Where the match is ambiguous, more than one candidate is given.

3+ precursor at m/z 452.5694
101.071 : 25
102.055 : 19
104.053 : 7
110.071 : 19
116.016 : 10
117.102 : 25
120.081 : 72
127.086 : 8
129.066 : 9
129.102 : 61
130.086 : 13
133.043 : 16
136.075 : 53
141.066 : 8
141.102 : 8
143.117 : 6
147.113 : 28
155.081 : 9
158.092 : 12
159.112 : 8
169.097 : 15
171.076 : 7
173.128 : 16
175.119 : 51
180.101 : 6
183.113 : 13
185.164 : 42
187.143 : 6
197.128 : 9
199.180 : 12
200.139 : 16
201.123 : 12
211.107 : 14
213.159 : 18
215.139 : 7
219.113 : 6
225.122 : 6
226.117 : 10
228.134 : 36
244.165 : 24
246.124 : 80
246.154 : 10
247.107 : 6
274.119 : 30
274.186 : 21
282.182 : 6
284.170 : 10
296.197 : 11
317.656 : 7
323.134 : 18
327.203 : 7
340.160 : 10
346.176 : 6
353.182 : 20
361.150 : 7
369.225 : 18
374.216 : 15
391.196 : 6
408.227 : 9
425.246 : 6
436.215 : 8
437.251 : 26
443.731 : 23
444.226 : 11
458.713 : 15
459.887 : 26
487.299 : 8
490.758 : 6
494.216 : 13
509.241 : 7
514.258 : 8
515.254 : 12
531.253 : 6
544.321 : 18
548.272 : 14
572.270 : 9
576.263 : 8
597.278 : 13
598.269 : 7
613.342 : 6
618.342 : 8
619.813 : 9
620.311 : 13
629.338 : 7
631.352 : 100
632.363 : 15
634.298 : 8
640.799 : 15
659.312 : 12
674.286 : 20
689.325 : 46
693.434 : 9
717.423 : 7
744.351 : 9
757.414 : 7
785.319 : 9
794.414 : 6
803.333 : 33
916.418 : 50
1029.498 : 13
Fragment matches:
y1-18 129.102
y7 916.418
b2 228.134
y6 803.333
y1 147.113
immonium Q 101.071
y5 674.286
immonium H 110.071
immonium E 102.055
a2 200.139
immonium C(cam) 133.043
y7(2+) 458.713
b2-17 211.107
y1-17 130.086
y8 1029.498
y10-18(2+) M+1 620.311
y8(2+) 515.254
y2 284.170
y10-18(2+) 619.813
y6-18 785.319
y4 514.258
b3 327.203
Possible sequences:
* VQVILEC(cam)TEHK | 0.99
Mods: carbamidomethylation on C7
Calculated monoisotopic mass: 1354.6915 Da
Precursor mass error: -3.8 ppm
Bonds covered: 8 of 10
Stretches of unproven order: V1-Q2, T8-E9

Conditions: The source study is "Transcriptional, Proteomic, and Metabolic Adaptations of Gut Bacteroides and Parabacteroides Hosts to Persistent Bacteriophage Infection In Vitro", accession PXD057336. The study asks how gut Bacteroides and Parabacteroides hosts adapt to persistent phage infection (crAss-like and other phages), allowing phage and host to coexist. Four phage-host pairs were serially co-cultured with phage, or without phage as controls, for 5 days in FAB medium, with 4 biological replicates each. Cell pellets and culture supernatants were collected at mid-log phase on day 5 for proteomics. Protease for the digest: trypsin. Instrument: Orbitrap Exploris 480; fragmentation: HCD.